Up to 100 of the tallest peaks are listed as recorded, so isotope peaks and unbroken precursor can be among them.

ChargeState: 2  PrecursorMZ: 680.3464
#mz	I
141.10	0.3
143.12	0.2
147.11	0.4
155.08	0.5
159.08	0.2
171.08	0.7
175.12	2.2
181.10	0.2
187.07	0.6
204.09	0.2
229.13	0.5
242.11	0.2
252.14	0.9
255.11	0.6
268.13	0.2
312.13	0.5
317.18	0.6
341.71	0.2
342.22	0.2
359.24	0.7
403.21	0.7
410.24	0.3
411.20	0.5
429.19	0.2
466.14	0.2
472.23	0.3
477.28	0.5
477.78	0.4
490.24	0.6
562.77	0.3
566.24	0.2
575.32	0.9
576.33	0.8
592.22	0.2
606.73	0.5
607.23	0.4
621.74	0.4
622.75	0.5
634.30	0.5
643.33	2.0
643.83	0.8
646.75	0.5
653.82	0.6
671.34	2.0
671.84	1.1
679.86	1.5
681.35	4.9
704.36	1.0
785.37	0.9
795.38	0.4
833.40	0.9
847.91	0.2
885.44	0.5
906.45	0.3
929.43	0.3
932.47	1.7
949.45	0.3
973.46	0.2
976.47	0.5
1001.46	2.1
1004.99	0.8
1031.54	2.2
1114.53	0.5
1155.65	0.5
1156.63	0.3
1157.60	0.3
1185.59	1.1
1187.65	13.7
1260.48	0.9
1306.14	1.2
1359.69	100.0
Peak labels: 175.12 = y1, 229.13 = y2-NH3, 312.13 = b2-NH3, 342.22 = y3-NH3, 359.24 = y3, 411.20 = b3-NH3, 575.32 = y5, 671.34 = p-H2O++, 671.84 = p-NH3++, 704.36 = y6, 833.40 = y7, 932.47 = y8, 973.46 = a8, 1001.46 = b8, 1031.54 = y9, 1114.53 = b9, 1185.59 = b10, 1187.65 = y10, 1359.69 = p
Top hit: [Carbamidomethyl]-DRVVEESELAR
Probability correct: 80%
Lower-ranked matches: D[Carbamidomethyl]RVVEESELAR (confidence 5%)
The site of the modification is ambiguous.
Species: Homo sapiens; Measured neutral mass: 1358.678 Da

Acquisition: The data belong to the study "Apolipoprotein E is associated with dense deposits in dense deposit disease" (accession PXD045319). Species: Homo sapiens. Proteins were digested with trypsin.